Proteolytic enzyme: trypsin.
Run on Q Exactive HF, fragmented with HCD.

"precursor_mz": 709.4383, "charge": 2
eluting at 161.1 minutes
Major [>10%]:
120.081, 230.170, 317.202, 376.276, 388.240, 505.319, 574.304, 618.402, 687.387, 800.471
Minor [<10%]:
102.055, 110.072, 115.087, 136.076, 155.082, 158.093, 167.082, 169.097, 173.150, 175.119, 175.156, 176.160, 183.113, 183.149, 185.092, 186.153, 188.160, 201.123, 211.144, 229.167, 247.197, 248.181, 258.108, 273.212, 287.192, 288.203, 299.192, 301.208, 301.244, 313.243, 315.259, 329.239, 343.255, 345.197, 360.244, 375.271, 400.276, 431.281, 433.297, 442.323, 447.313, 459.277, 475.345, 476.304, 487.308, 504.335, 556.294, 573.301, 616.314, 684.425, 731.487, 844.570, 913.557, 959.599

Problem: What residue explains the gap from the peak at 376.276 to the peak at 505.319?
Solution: Spacing 129.043 -> glutamate (E), residue mass 129.043.

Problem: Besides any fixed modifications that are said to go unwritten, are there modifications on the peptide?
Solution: Yes. Mods: a TMT 6/10/11-plex tag on the N-terminus and a TMT 6/10/11-plex tag on K9.

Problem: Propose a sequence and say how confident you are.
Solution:
1) (+229.16)-SAADLLLEK(+229.16) | confident

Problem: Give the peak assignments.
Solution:
102.055: imm E
230.170: intact tag
258.108: int(AAD)
317.202: b1
360.244: a2
376.276: y1
388.240: b2
431.281: a3
459.277: b3
487.308: y2-18
505.319: y2
556.294: b4-18
574.304: b4
618.402: y3
687.387: b5
731.487: y4
800.471: b6
844.570: y5
913.557: b7
959.599: y6